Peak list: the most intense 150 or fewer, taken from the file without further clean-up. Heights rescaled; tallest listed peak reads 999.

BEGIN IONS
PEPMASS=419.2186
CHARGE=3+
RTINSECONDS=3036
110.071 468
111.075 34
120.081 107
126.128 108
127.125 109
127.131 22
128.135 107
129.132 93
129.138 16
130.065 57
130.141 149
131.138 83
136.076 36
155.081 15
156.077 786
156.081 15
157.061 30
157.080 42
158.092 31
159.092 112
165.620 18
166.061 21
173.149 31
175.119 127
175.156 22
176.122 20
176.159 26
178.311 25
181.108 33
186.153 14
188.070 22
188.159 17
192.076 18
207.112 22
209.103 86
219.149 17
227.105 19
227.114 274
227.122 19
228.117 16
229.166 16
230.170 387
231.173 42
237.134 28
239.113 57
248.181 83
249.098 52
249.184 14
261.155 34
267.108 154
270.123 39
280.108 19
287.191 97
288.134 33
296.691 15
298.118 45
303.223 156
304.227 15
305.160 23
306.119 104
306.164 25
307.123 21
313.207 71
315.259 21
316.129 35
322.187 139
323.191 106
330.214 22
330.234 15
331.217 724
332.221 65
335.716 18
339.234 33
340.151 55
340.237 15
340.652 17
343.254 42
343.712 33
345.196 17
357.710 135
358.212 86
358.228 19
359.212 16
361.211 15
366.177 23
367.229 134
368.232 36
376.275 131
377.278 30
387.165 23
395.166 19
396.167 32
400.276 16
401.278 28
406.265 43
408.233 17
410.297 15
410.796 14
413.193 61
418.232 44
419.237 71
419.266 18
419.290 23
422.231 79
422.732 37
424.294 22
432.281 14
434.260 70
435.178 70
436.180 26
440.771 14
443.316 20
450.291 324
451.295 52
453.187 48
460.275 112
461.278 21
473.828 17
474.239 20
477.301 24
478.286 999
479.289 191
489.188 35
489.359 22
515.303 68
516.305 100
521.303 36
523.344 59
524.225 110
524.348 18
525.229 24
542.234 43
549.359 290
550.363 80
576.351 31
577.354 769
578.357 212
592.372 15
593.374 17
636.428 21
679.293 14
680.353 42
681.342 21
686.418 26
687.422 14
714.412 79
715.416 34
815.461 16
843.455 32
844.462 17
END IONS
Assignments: Imm-H (110.07), Imm-H 13C (111.08), Imm-F (120.08), tag reporter (126.13), tag reporter (127.13), tag reporter (127.13), tag reporter (128.14), tag reporter (129.13), tag reporter (129.14), tag reporter (130.14), tag reporter (131.14), y1 (156.08), y1 13C (157.08), Imm-W (159.09), y2-H2O (209.10), y2 (227.11), y2 13C (228.12), intact tag (230.17), intact tag 13C (231.17), VH internal (237.13), HE-CO internal (239.11), HE-H2O internal (249.10), HE internal (267.11), EW-CO internal (288.13), EW-H2O internal (298.12), a1 (303.22), a1 13C (304.23), EW internal (316.13), b1 (331.22), b1 13C (332.22), y5++ (340.15), y5++ 13C (340.65), b4++ (357.71), b4++ 13C (358.21), VHE internal (366.18), EWA internal (387.17), y3 (413.19), b5++ (422.23), b5++ 13C (422.73), HEW-H2O internal (435.18), HEW-H2O internal 13C (436.18), a2 (450.29), a2 13C (451.30), HEW internal (453.19), b2-H2O (460.28), b2-H2O 13C (461.28), b2 (478.29), b2 13C (479.29), y4-H2O (524.23), y4-H2O 13C (525.23), y4 (542.23), a3 (549.36), a3 13C (550.36), b3 (577.35), b3 13C (578.36), y5 (679.29), a4 (686.42), a4 13C (687.42), b4 (714.41), b4 13C (715.42), a5 (815.46), b5 (843.46), b5 13C (844.46)
Peptide: (+229.16)-TFVHEWAH
Estimated confidence: secure
Modifications: a TMT 6/10/11-plex tag on the N-terminus
Elemental formula: C57[13C]4H83N14[15N]O14
Monoisotopic mass: 1254.6348 Da
Intensity explained: 73%
Cleavages seen: 7 of 7
Source protein: Calcium-activated chloride channel regulator 1 (Clca1, Q9D7Z6)
Residues: 153-160
Neutral mass: 1254.634 Da
Peptide ends: one end was not made by the enzyme
Order not fixed by the main ion series: none

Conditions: Biological source: Mus musculus. Experimental condition: material: jejunal tissue. The enzyme used for digestion was trypsin. Spectra were acquired by HCD fragmentation; the instrument was Orbitrap Fusion Lumos.